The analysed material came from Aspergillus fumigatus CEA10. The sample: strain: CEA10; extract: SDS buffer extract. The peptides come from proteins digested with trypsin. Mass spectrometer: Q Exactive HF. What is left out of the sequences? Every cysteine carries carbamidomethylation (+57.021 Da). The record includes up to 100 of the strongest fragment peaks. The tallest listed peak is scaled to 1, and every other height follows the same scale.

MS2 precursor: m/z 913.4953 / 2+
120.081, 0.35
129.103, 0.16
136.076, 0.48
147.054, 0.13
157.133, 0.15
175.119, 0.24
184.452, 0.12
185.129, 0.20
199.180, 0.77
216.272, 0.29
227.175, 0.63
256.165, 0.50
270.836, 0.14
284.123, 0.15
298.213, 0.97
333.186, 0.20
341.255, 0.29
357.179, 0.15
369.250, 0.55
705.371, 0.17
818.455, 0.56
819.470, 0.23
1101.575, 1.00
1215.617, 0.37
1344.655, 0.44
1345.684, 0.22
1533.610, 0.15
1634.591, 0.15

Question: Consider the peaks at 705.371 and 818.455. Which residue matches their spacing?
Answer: The peaks are 113.084 apart, matching leucine or isoleucine (L/I) with residue mass 113.084.

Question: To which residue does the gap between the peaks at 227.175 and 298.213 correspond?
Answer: Peak-to-peak difference 71.038; matches alanine (A), residue mass 71.037.

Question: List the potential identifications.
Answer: IIAAIENPADICVISAR
Confidence: 0.99
Competing matches: none

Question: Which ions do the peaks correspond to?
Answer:
* 175.119 = y1
* 333.186 = y3
* 705.371 = y6
* 818.455 = y7
* 1101.575 = y10
* 1215.617 = y11
* 1344.655 = y12
* 227.175 = b2
* 298.213 = b3
* 369.250 = b4
* 199.180 = a2
* 341.255 = a4
* 157.133 = int IA-CO
* 185.129 = int IA
* 256.165 = int IAA
* 284.123 = int PAD
* 357.179 = int IEN